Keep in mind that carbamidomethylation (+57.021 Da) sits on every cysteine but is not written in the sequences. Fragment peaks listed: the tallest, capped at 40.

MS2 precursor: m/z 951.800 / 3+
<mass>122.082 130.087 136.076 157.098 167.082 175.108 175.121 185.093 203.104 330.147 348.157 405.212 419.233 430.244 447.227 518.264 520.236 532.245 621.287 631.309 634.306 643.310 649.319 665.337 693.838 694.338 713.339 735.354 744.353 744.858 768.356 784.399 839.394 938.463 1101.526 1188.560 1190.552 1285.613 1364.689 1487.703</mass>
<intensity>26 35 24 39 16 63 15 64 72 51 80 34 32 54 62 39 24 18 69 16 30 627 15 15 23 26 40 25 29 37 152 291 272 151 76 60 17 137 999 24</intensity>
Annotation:
- immonium Y, 136.076
- int PS-CO, 157.098
- int PS-H2O, 167.082
- int TT-CO, 175.108
- y1, 175.121
- int PS, 185.093
- int TT, 203.104
- int PSY-H2O, 330.147
- int PSY, 348.157
- y3, 405.212
- int VAFT, 419.233
- int PSYV, 447.227
- int PSYVA, 518.264
- y4, 520.236
- y5, 621.287
- y11-H2O(2+), 634.306
- y11(2+), 643.310
- int PSYVAF, 665.337
- y12(2+), 693.838
- y12(2+) M+1, 694.338
- y13-H2O(2+), 735.354
- y13(2+), 744.353
- y13(2+) M+1, 744.858
- y6, 768.356
- y7, 839.394
- y8, 938.463
- y9, 1101.526
- y10, 1188.560
- y11, 1285.613
- y13, 1487.703
Suggested sequence: RVEILANDQGNRTTPSYVAFTDTER
Probability correct: 90%
Modifications: none; Calculated monoisotopic mass: 2852.4053 Da; Measured neutral mass: 2852.378 Da; Order not fixed by the main ion series: R1-R12, T23-E24

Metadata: Source organism: Homo sapiens. The experiment used HCD for fragmentation.